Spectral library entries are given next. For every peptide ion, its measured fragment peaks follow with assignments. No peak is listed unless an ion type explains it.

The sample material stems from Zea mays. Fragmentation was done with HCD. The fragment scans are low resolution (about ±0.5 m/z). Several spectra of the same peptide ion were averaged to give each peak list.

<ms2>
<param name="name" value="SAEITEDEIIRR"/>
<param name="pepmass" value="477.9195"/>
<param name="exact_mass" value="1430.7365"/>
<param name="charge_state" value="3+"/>
<mass>516.41 637.50 572.93 131.05 159.04 343.72 628.48 175.05 401.34 465.88 288.13 673.03 563.81 1014.59 427.30 279.19 913.53 314.22 686.52 557.52 444.41 801.53 141.10 260.09 331.26 1031.60 1015.51</mass>
<intensity>100 99 92 81 49 48 46 38 29 21 18 14 13 11 11 10 9 8 7 6 5 5 4 4 4 4 4</intensity>
<label>"y8²⁺" "y10²⁺" "y9²⁺" "a2" "b2" "y5²⁺" "y10-H2O²⁺" "y1" "y6²⁺ or b4" "y7²⁺" "b3" "y11²⁺" "y9-H2O²⁺" "y8-NH3" "y3-NH3" "y4²⁺" "y7-NH3" "y2-NH3" "y5" "y4" "y3" "y6" "b2-H2O" "a3" "y2" "y8" "y8-NH3+i"</label>
</ms2>
Est. probability: 0.99

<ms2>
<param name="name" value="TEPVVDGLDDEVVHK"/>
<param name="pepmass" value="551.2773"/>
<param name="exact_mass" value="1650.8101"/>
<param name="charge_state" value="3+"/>
<mass>203.20 711.68 383.31 231.17 284.25 841.52 1225.66 147.17 1126.68 482.41 1011.64 726.45 506.33 613.43 611.41 213.16 266.25 1226.71</mass>
<intensity>100 69 62 53 49 49 49 44 43 35 33 31 28 28 27 27 26 22</intensity>
<label>"a2" "y13²⁺" "y3" "b2" "y2" "y7" "y11" "y1" "y10" "y4" "y9" "y6" "y9²⁺" "y11²⁺" "y5" "b2-H2O" "y2-H2O" "y11+i"</label>
</ms2>
Est. probability: 0.99

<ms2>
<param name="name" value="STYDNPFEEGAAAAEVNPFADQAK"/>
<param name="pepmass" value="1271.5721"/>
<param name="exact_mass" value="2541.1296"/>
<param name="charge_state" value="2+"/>
<mass>776.50 1189.63 890.51 1331.78 1459.81 1260.74 777.51 1261.64 1118.63 1460.83 891.53 1332.78 532.36 989.60 461.40 1119.69 136.06 990.64 1190.64 1402.83 1588.85 346.26 564.38 1589.95 329.21 808.43 954.51 661.43 873.50 467.18 1065.47 679.41 334.27 759.45 1403.88 1961.97 462.36 981.84 1140.55 533.26 328.26</mass>
<intensity>100 59 53 46 46 44 38 34 32 32 29 27 25 24 24 20 18 17 16 16 16 13 13 12 11 10 9 9 9 9 9 9 8 8 8 8 8 8 7 7 6</intensity>
<label>"y7" "y11" "y8" "y13" "y15" "y12" "y7+i" "y12+i" "y10" "y15+i" "y8+i" "y13+i" "y5" "y9" "y4" "y10+i" "immonium Y" "y9+i" "y11+i" "y14" "y16" "y3" "b5-NH3" "y16+i" "y3-NH3" "b7-NH3" "b8" "y6-H2O or b6-NH3" "y8-NH3" "b4" "b9-H2O" "y6" "b3-H2O" "y7-NH3" "y14+i" "y19" "y4+i" "y19²⁺" "b10" "y5+i" "y3-H2O"</label>
</ms2>
Est. probability: 0.99

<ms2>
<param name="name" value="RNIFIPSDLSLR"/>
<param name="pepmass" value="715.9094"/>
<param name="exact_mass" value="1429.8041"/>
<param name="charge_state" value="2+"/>
<mass>488.44 943.62 175.18 944.58 644.52 787.56 1274.76 157.16 616.56 489.42 1047.66 926.56 645.47 1228.74 271.22 1275.78 706.90 514.43 1256.78 254.20 1143.69 1160.77 788.56 770.47 900.59 627.50 531.40 358.26 375.29 1056.67 585.45 1161.73 1048.67 356.34 1125.63 828.62 470.37 367.28 927.59 288.29 901.64</mass>
<intensity>100 94 43 35 35 30 26 21 17 16 15 15 14 13 13 12 12 11 11 11 11 11 10 10 10 10 8 7 7 7 6 6 6 6 6 5 5 5 5 5 5</intensity>
<label>"y4" "b8" "y1" "b8+i" "b5" "y7" "y11" "y1-H2O" "a5" "y4+i" "y9" "b8-NH3" "b5+i" "a11" "b2" "y11+i" "precursor-H2O²⁺" "b4-NH3" "b11" "b2-NH3" "b10" "y10" "y7+i" "y7-NH3" "y8" "b5-NH3" "b4" "y3-NH3" "y3" "b9" "y5-H2O" "y10+i" "y9+i" "a3" "b10-H2O" "b7" "y4-H2O" "b3-NH3" "b8-NH3+i" "y2" "y8+i"</label>
</ms2>
Est. probability: 0.99